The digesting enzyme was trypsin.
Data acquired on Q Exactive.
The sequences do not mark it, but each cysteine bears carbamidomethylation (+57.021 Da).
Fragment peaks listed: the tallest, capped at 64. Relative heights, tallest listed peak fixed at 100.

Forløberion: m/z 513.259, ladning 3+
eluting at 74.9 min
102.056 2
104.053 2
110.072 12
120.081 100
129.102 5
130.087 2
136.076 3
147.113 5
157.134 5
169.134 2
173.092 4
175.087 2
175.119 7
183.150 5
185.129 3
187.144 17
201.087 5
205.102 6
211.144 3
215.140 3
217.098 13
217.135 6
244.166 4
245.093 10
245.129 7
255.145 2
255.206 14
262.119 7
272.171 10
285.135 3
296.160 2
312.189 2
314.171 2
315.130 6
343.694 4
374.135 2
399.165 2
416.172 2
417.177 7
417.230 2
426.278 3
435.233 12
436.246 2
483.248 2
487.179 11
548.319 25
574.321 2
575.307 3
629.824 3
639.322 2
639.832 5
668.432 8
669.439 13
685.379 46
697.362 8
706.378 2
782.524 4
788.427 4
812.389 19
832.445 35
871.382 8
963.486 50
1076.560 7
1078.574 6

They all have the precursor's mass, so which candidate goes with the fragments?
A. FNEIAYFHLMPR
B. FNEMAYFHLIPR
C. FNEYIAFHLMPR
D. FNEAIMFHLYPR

Option D, FNEAIMFHLYPR. Series b and y, matched ions: 4 for A, 3 for B, 3 for C and 9 for D.

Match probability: 0.99
Interpreted peaks:
175.119  y1
272.171  y2
435.233  y3
548.319  y4
685.379  y5
832.445  y6
963.486  y7
1076.560  y8
262.119  b2
255.145  y2-NH3
629.824  y10-H2O^2
245.093  b2-NH3
374.135  b3-NH3
157.134  internal-AI-CO
173.092  internal-EA-CO
185.129  internal-AI
201.087  internal-EA
217.135  internal-IM-CO
245.129  internal-IM
285.135  internal-FH
296.160  internal-EAI-H2O
314.171  internal-EAI
315.130  internal-NEA
416.172  internal-MFH
102.056  imm E
104.053  imm M
110.072  imm H
120.081  imm F
136.076  imm Y